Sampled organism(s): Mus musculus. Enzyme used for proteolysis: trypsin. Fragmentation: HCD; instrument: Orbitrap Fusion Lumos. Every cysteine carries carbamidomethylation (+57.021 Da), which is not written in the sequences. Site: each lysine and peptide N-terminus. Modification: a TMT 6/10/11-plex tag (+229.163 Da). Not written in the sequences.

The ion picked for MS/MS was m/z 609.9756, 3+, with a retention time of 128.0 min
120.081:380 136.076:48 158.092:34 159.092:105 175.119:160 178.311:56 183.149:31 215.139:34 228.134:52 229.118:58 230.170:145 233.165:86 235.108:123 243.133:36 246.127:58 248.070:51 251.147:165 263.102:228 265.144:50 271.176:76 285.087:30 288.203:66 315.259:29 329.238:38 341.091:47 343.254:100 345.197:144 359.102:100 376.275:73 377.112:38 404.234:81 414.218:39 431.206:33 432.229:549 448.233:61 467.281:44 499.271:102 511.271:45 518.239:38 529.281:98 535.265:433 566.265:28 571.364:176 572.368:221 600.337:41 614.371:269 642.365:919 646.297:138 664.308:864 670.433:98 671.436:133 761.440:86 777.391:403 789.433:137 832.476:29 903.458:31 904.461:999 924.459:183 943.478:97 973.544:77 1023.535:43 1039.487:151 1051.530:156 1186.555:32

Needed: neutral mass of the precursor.
Result 1826.905 Da; calc: (m/z − 1.00728) × 3.

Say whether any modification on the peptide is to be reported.
No modifications to list.

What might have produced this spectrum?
{"DSPLFDFIESCLR": "secure, 99%"}

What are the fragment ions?
120.08,imm(F)
158.09,y1-NH3
175.12,y1
215.14,int. IE-CO
230.17,whole tag
235.11,int. FD-CO
243.13,int. IE
248.07,int. SC
263.10,int. FD
271.18,y2-NH3
288.20,y2
345.20,b1
359.10,int. ESC-H2O
377.11,int. ESC
404.23,a2
414.22,b2-H2O
431.21,y3-NH3
432.23,b2
448.23,y3
511.27,b3-H2O
518.24,y4-NH3
529.28,b3
535.27,y4
614.37,a4
642.37,b4
646.30,y5-H2O
664.31,y5
761.44,a5
777.39,y6
789.43,b5
904.46,b6
924.46,y7
1023.54,a7
1039.49,y8
1051.53,b7
1186.56,y9

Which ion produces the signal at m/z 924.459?
m/z 924.459 is identified as y7, representing the last 7 residues (FIESCLR), charge 1+.